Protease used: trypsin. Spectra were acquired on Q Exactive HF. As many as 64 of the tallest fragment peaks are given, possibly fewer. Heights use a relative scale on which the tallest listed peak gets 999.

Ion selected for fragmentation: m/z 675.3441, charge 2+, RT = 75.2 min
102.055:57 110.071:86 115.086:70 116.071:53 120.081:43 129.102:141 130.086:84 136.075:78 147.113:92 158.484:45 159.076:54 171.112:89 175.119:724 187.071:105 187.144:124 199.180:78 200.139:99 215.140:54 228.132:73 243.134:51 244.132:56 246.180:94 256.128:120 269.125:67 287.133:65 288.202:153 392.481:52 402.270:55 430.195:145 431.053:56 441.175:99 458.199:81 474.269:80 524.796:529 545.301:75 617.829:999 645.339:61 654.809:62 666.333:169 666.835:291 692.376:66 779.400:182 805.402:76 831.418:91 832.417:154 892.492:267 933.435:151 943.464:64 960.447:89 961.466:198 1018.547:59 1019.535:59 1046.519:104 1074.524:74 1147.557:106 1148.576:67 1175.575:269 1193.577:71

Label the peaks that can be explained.
y1 +R (175.119); y4 +GIE (474.269); y5 +A (545.301); y6 +F (692.376); y7 +S (779.400); y8 +L (892.492); y9 2+ +R (524.796); y11 2+ +AD (617.829); b2 +DA (187.071); b4 +DR (458.199); b9 (933.435); b10 +I (1046.519); b11 +E (1175.575); y2-NH3 (287.133); b4-NH3 (441.175); b8-NH3 2+ (430.195); a2 (159.076); prec-H2O 2+ (666.333); prec-NH3 2+ (666.835); internal GI (171.112); internal IE-CO (215.140); internal IE (243.134); Imm-E (102.055); Imm-F (120.081)

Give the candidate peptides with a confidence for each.
DADRLSFAGIER (prob. 99%)

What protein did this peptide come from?
Dihydrolipoyllysine-residue succinyltransferase component of 2-oxoglutarate dehydrogenase complex (BATR1942_08350, A0ABM5LXY8), residues 297 to 308.

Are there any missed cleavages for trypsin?
The missed-cleavage count is 1, with no cut after R4.

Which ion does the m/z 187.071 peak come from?
Peak m/z 187.071 -> b2: the first 2 residues (DA), charge 1+.